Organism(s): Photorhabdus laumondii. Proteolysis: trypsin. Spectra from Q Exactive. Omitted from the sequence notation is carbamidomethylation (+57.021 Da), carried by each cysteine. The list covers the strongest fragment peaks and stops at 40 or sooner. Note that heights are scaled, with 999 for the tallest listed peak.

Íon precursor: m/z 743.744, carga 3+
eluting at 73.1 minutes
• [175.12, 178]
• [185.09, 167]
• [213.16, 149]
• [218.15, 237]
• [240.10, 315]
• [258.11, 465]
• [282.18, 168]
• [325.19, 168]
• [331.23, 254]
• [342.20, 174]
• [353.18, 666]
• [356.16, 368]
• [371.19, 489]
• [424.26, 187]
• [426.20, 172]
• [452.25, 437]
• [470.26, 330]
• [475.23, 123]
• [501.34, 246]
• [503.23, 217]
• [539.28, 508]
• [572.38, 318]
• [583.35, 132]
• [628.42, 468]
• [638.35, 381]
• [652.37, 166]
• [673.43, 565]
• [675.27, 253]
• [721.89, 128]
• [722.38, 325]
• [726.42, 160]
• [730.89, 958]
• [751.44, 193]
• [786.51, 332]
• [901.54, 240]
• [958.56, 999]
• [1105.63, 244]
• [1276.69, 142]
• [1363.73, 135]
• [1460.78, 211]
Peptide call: EQLVISVPSGNFGDLTAGLLAK [almost certain]
Molecular formula: C100H165N25O32; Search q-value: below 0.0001; From protein: Threonine synthase (thrC, A0A6L9JS78); Taxon: Photorhabdus laumondii; Stretches of unproven order: E1-Q2, S6-V7, G10-N11, G18-L19, A21-K22
Explained peaks: 185.09 -> int(PS), 213.16 -> int(LV), 218.15 -> y2, 240.10 -> b2-H2O, 258.11 -> b2, 331.23 -> y3, 353.18 -> b3-H2O, 356.16 -> int(PSGN), 371.19 -> b3, 452.25 -> b4-H2O, 470.26 -> b4, 501.34 -> y5, 503.23 -> int(PSGNF), 572.38 -> y6, 583.35 -> b5, 652.37 -> b6-H2O, 673.43 -> y7, 721.89 -> y15-H2O 2+, 722.38 -> y15-NH3 2+, 730.89 -> y15 2+, 751.44 -> b7-H2O, 786.51 -> y8, 901.54 -> y9, 958.56 -> y10, 1105.63 -> y11, 1276.69 -> y13, 1363.73 -> y14, 1460.78 -> y15